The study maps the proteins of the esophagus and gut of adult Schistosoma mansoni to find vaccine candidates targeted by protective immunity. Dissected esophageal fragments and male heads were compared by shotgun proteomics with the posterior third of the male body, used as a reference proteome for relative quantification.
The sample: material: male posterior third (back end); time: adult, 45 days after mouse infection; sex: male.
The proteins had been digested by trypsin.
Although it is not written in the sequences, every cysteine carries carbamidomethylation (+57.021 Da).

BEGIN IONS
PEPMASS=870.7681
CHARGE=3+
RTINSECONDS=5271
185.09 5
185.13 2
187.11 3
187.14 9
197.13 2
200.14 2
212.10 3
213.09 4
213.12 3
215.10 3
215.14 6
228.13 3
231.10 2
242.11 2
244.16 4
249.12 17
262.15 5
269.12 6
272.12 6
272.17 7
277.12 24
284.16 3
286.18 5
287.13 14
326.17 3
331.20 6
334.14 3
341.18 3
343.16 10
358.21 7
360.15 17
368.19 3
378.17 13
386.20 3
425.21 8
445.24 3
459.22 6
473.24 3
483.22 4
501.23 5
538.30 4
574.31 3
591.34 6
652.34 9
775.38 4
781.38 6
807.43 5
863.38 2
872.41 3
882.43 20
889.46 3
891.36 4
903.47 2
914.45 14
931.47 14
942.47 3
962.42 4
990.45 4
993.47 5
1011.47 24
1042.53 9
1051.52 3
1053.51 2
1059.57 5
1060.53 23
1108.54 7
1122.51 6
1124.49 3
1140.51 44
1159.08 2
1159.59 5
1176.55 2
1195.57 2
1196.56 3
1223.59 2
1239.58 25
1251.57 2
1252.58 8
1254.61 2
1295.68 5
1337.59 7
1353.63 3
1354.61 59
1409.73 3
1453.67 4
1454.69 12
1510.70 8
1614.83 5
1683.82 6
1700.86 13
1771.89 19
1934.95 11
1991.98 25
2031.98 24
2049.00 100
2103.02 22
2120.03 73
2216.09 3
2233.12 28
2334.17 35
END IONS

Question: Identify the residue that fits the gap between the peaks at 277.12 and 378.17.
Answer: Difference 101.05, in line with threonine (T) (residue mass 101.05).

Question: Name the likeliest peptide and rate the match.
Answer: FETLAGGYASGFNHVKPNEYRPR (confidence 0.99)

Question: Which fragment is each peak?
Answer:
185.13 int(LA)
187.14 int(TL-CO)
197.13 int(TL-H2O)
212.10 int(PN)
213.09 int(ET-H2O)
215.14 int(TL)
231.10 int(ET)
249.12 a2
272.17 y2
277.12 b2
286.18 int(TLA)
360.15 b3-H2O
378.17 b3
473.24 b4-H2O
574.31 y4-NH3
591.34 y4
807.43 y13^2+
914.45 y7-NH3
931.47 y7
1042.53 y8-NH3
1051.52 y19-H2O^2+
1059.57 y8
1060.53 y19^2+
1108.54 y20-NH3^2+
1159.08 y21-NH3^2+
1223.59 y22-NH3^2+
1295.68 y10
1409.73 y11
1683.82 y14-NH3
1700.86 y14
1771.89 y15
1934.95 y16
1991.98 y17
2031.98 y18-NH3
2049.00 y18
2103.02 y19-NH3
2120.03 y19
2216.09 y20-NH3
2233.12 y20
2334.17 y21
Looks chimeric with: SAAGVDVEETENLYSR, charge 2, m/z 870.41; its peaks: y2 262.15, b4 287.13, b5 386.20, y3 425.21, b6 501.23, y4 538.30, y5 652.34, y6 781.38, y7 882.43, y8 1011.47, y9 1140.51, y10 1239.58, y11 1354.61, y12 1453.67, y13 1510.70